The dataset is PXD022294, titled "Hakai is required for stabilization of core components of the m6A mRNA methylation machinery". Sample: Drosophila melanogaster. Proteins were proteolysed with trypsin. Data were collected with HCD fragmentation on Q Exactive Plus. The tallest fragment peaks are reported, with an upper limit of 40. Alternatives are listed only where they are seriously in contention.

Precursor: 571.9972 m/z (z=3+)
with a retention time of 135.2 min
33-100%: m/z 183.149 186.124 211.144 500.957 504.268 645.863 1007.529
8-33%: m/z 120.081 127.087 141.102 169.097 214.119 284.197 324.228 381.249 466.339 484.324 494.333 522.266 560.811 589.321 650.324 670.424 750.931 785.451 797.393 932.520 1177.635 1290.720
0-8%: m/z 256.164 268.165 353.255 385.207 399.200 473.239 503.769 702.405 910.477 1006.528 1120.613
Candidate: NVPILGLPLFQHEAR[+10.0083] (prob. 0.99)
Modified residues: a heavy SILAC label on R15; Elemental formula: C73[13C]6H126N18[15N]4O20; Calculated monoisotopic mass: 1712.9601 Da; Precursor mass error: +5.6 ppm; Intensity explained: 84%; Backbone bonds with an ion: 12 of 14; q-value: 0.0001; Taxon: Drosophila melanogaster
Matched peaks:
120.081: immonium F
183.149: PI-CO internal
186.124: a2
211.144: PI internal
214.119: b2
256.164: y2
268.165: GLP internal
284.197: ILG internal
324.228: PIL internal
381.249: PILG internal
385.207: y3
399.200: y6^2+
494.333: PILGL internal
500.957: y13^3+
504.268: y8^2+
522.266: y4
560.811: y9^2+
589.321: y10^2+
645.863: y11^2+
650.324: y5
702.405: y12^2+
750.931: y13^2+
797.393: y6
910.477: y7
1007.529: y8
1120.613: y9
1177.635: y10
1290.720: y11